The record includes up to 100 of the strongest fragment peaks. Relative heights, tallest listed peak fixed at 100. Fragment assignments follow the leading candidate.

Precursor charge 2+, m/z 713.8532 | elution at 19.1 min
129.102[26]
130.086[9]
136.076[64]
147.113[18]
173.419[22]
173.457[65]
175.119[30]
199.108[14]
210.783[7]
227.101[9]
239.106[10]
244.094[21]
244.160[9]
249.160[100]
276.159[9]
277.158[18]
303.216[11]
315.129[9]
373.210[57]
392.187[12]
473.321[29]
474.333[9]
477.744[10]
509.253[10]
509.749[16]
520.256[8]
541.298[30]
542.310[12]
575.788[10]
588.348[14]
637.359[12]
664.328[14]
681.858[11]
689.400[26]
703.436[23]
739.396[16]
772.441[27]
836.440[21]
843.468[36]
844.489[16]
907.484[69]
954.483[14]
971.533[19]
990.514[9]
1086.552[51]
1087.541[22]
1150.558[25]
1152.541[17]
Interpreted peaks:
- 175.119: y1 +R
- 303.216: y2 +K
- 473.321: y4 +AV
- 588.348: y5 +D
- 689.400: y6 +T
- 836.440: y7 +M(ox)
- 907.484: y8 +A
- 1150.558: y10 +DQ
- 575.788: y10++
- 277.158: b2 +YI
- 392.187: b3 +D
- 772.441: y7-CH4SO
- 971.533: y9-CH4SO
- 509.253: y9-H2O++
- 509.749: y9-NH3++
- 249.160: a2
- 681.858: precursor-CH4SO++
- 244.094: internal-DQ
- 136.076: Imm-Y
What it could be: {"YIDQAM(ox)TDAVKR": 0.99}
Molecular formula: C60H99N17O21S
Theoretical neutral mass: 1425.6922 Da
Intensity explained: 49%
Backbone bonds with an ion: 9 of 11
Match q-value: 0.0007
Protein: L-serine ammonia-lyase (sdaA, D5RCJ4)
Residues: 164-175
Taxon: Fusobacterium nucleatum
Residues whose order the peaks leave open: Y1-I2, A9-V10

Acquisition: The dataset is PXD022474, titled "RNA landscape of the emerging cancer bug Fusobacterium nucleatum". organism=Fusobacterium nucleatum subsp. nucleatum ATCC 23726. Sample details: strain: ATCC 23726. The peptides result from digestion with trypsin. The instrument in this experiment was Orbitrap Fusion; ions were fragmented by HCD.